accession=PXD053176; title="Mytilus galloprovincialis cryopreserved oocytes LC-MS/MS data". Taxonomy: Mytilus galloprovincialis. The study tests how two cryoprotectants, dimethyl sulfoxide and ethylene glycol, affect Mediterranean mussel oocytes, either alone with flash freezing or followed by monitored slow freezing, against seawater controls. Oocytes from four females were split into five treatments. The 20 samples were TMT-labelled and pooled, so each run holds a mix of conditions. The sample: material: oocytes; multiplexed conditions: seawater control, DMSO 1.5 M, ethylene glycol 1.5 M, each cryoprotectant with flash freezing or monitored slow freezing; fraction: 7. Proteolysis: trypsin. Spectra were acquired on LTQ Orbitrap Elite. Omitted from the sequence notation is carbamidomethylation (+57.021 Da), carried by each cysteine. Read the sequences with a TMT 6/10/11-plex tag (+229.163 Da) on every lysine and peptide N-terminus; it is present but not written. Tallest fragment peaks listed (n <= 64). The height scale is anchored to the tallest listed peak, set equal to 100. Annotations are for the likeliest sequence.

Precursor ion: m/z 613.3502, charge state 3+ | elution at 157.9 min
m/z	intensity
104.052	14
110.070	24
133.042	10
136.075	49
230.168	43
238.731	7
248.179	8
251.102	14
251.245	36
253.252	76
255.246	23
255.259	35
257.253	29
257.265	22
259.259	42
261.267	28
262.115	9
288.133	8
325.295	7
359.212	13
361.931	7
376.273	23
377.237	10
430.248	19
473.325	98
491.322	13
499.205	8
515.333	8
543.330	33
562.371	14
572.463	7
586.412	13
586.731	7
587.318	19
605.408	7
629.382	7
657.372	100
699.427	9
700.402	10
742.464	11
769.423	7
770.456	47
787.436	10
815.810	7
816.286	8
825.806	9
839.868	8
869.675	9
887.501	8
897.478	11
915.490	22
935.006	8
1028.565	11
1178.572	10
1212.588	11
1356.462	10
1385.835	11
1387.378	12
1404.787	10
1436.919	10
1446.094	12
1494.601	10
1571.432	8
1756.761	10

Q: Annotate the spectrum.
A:
104.052 → immonium M
136.075 → immonium Y
230.168 → cleaved tag
359.212 → b1
376.273 → y1
430.248 → b2
473.325 → y2
515.333 → a3
543.330 → b3
586.412 → y3
629.382 → a4
657.372 → b4
742.464 → a5
770.456 → b5

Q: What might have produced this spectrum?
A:
#1 EALNLMSTYLPK, probability 99%

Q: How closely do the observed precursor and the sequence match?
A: The computed m/z is 613.3548; the error is therefore -7.5 ppm.

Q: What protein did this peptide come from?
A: 26S proteasome regulatory subunit N2 (MGAL_10B036886, A0A8B6FQD5), residues 427 to 438.